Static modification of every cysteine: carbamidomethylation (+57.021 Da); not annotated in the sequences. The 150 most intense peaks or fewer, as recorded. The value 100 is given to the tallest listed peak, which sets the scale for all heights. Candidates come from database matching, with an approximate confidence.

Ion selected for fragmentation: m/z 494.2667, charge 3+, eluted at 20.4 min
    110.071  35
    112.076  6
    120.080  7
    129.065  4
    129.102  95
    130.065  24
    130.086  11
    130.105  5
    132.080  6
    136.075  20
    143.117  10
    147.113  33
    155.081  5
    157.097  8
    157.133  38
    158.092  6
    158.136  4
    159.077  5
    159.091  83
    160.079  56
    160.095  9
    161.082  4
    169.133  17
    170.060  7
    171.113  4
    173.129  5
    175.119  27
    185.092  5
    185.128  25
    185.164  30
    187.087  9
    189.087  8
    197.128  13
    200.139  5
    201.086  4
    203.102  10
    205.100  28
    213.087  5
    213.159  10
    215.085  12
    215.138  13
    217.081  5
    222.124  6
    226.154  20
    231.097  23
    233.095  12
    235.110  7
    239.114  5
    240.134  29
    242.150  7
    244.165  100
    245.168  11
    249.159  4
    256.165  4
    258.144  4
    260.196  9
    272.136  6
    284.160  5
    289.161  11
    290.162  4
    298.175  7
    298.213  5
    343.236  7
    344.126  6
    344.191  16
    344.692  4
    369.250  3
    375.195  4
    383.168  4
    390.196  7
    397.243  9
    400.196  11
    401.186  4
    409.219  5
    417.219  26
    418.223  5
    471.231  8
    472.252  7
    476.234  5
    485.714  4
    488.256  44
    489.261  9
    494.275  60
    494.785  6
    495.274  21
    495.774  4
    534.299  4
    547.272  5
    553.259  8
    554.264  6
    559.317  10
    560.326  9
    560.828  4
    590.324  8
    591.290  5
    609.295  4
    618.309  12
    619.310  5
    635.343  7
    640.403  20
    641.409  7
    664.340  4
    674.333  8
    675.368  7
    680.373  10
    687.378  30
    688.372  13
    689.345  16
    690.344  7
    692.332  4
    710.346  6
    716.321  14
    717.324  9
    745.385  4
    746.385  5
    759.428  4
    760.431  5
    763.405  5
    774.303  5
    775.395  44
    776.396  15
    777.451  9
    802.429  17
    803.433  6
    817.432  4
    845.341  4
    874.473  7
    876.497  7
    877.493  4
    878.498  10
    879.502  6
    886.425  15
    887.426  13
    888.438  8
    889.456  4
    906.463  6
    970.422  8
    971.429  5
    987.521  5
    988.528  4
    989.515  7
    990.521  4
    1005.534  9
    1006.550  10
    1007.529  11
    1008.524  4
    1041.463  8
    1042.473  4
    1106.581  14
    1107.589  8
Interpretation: MTEIQTHPTVVPK, confident
PTMs: none
Formula: C65H109N17O20S
Error: +1.8 ppm
Matched intensity: 28%
Cleavages seen: 9 of 12
What each peak is:
- immonium H, 110.071
- y1-H2O, 129.102
- y1-NH3, 130.086
- y1-H2O iso1, 130.105
- y1, 147.113
- a2, 205.100
- b2-H2O, 215.085
- y2-H2O, 226.154
- b2, 233.095
- y2, 244.165
- y2 iso1, 245.168
- PTV internal, 298.175
- y3, 343.236
- b3-H2O, 344.126
- PTVV internal, 397.243
- parent-H2O 3+, 488.256
- y6, 640.403
- y6 iso1, 641.409
- y12 2+, 675.368
- y7-NH3, 760.431
- y7, 777.451
- y8, 878.498
- y8 iso1, 879.502
- y9, 1006.550

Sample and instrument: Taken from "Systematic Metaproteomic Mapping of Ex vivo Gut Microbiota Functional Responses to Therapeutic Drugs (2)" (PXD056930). Conditions of this sample: organism: human gut metagenome; material: feces (ex vivo cultured gut microbiota). Digested with trypsin. Instrument used: Orbitrap Exploris 480. Fragmentation used: HCD.